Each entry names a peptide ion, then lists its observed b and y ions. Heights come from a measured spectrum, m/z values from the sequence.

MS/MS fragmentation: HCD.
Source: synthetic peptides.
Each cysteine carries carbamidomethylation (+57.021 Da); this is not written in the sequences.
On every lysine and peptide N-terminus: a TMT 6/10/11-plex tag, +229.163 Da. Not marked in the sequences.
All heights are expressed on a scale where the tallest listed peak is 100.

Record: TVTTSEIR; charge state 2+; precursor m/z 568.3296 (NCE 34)
175.119	82	y1
288.203	68	y2
331.218	22	b1
403.224	2	y7²⁺
430.286	14	b2
504.278	5	y4
531.334	10	b3
605.325	6	y5
632.382	15	b4
706.373	16	y6
719.414	18	b5
805.441	22	y7
848.456	100	b6
961.540	25	b7

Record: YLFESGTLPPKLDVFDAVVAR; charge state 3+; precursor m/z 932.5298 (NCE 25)
175.119	10	y1
393.234	9	b1
506.318	11	b2
515.330	33	y5
653.386	6	b3
779.961	4	y12²⁺
782.429	12	b4
828.488	100	y13²⁺
846.492	9	b11²⁺
876.494	18	y8
885.030	9	y14²⁺
903.034	8	b12²⁺
960.548	28	b13²⁺
964.064	7	y16²⁺
1007.580	17	y17²⁺
1010.082	4	b14²⁺
1027.530	19	b7
1072.102	6	y18²⁺
1104.605	5	y10
1140.614	44	b8
1141.130	37	b16²⁺
1145.636	13	y19²⁺
1176.648	4	b17²⁺
1202.178	8	y20²⁺
1226.182	5	b18²⁺
1275.717	5	b19²⁺
1311.235	5	b20²⁺
1655.968	5	y13

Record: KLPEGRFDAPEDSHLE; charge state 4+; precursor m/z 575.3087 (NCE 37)
148.060	10	y1
261.145	13	y2
294.218	11	b1²⁺
350.760	13	b2²⁺
380.582	5	b6³⁺
398.203	4	y3
413.682	1	y7²⁺
463.807	9	b4²⁺
467.947	54	b8³⁺
485.235	4	y4
491.626	10	b9³⁺
523.977	5	b10³⁺
566.991	12	b11³⁺
570.369	1	b6²⁺
587.428	3	b1
605.333	100	b12³⁺
634.344	42	b13³⁺
680.030	1	b14³⁺
700.512	1	b2
701.416	11	b8²⁺
736.935	4	b9²⁺
826.358	1	y7
849.983	2	b11²⁺
907.496	14	b12²⁺
951.012	6	b13²⁺

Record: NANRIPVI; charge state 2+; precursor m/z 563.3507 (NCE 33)
132.102	4	y1
231.170	6	y2
328.223	43	y3
343.201	100	b4²⁺
344.213	18	b1
399.743	36	b5²⁺
415.250	16	b2
441.307	6	y4
448.269	27	b6²⁺
497.803	44	b7²⁺
529.293	8	b3
685.394	7	b4
711.451	5	y6

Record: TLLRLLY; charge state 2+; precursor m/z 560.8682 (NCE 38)
182.081	29	y1
295.165	14	y2
331.218	26	b1
357.247	100	b4²⁺
413.789	24	b5²⁺
444.302	66	b2
470.331	50	b6²⁺
557.386	37	b3
564.350	7	y4
677.434	12	y5
790.519	20	y6

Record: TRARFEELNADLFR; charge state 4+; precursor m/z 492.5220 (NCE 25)
175.119	11	y1
218.139	2	y3²⁺
244.163	2	b2²⁺
311.171	4	y5²⁺
322.187	15	y2
330.861	8	b6³⁺
368.193	3	y6²⁺
373.875	34	b7³⁺
411.570	21	b8³⁺
435.271	44	y3
449.584	71	b9³⁺
473.263	31	b10³⁺
511.605	100	b11³⁺
549.300	11	b12³⁺
550.298	35	y4
560.309	13	b7²⁺
598.323	3	b13³⁺
616.851	12	b8²⁺
621.336	24	y5
673.873	20	b9²⁺
709.391	3	b10²⁺
735.378	11	y6
766.905	9	b11²⁺
823.447	4	b12²⁺
848.462	3	y7
977.505	2	y8

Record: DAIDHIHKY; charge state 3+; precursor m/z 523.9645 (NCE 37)
338.703	16	y3²⁺
345.197	5	b1
391.206	19	b5²⁺
395.245	2	y4²⁺
416.234	10	b2
447.748	1	b6²⁺
463.774	3	y5²⁺
516.277	1	b7²⁺
521.288	1	y6²⁺
529.318	10	b3
539.339	33	y2
644.345	100	b4
676.398	42	y3
781.404	27	b5
789.482	6	y4
894.488	7	b6

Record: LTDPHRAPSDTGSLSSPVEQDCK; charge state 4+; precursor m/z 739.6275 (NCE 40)
268.657	5	y2²⁺
326.170	8	y3²⁺
343.254	7	b1
376.276	31	y1
390.200	1	y4²⁺
444.302	3	b2
475.274	2	b6²⁺
493.258	2	b12³⁺
510.793	2	b7²⁺
522.269	3	b13³⁺
536.306	42	y2
552.781	5	y7²⁺
559.329	100	b3
602.835	1	b9²⁺
650.336	2	b17³⁺
651.333	35	y3
660.349	22	b10²⁺
710.873	2	b11²⁺
739.383	22	b12²⁺
768.382	2	y12²⁺
779.392	20	y4
782.899	21	b13²⁺
793.441	2	b5
839.442	8	b14²⁺
882.958	6	b15²⁺
908.435	25	y5
926.474	4	b16²⁺
949.542	2	b6
1007.503	8	y6
1104.556	8	y7